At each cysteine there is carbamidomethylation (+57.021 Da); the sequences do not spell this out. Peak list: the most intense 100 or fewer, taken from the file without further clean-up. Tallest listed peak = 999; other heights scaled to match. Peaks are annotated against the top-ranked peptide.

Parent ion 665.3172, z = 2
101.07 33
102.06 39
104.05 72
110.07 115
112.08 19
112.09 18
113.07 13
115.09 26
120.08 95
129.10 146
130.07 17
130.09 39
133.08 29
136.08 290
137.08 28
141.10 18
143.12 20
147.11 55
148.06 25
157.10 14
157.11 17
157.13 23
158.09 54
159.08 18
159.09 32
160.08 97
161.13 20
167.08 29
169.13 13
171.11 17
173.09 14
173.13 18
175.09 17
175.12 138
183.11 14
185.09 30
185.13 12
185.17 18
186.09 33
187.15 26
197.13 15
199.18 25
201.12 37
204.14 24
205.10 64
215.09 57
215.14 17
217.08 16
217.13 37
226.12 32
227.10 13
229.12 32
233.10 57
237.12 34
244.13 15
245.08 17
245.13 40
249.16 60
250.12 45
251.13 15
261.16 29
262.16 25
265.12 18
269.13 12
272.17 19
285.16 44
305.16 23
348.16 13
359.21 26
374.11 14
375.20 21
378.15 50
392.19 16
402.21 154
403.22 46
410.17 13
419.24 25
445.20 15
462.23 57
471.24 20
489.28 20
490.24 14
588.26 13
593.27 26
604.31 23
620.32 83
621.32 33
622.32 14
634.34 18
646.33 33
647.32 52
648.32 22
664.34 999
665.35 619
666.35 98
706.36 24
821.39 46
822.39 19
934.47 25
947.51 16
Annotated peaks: 104.05 [immonium M]; 129.10 [y1-18]; 130.09 [y1-17]; 136.08 [immonium Y]; 137.08 [immonium Y 13C]; 147.11 [y1]; 205.10 [a2]; 215.09 [b2-18]; 233.10 [b2]; 244.13 [y2-17]; 261.16 [y2]; 375.20 [y3]; 378.15 [b3-18]; 392.19 [int. YID]; 445.20 [y4-17]; 462.23 [y4]; 593.27 [y5]; 706.36 [y6]; 821.39 [y7]; 822.39 [y7 13C]; 934.47 [y8]
Best match: MTYIDLMSNNK [0.99]
Modifications: none
Molecular formula: C56H92N14O19S2
Calculated mass: 1328.6105 Da
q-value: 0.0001
From protein: Conserved hypothetical iron sulfur / metal binding protein part of the CODH/ACS complex (KsCSTR_09710, Q1PYX4)
Position in protein: 603-613
Protein's organism: Kuenenia stuttgartiensis
Residues whose order the peaks leave open: M1-T2

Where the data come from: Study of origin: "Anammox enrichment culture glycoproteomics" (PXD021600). Species listed for the study: Candidatus Kuenenia stuttgartensis and Candidatus Brocadia sapporoensis. Sample details: material: enrichment culture biomass. Proteolysis was carried out with trypsin. The measurements used Q Exactive as the mass spectrometer and HCD for fragmentation.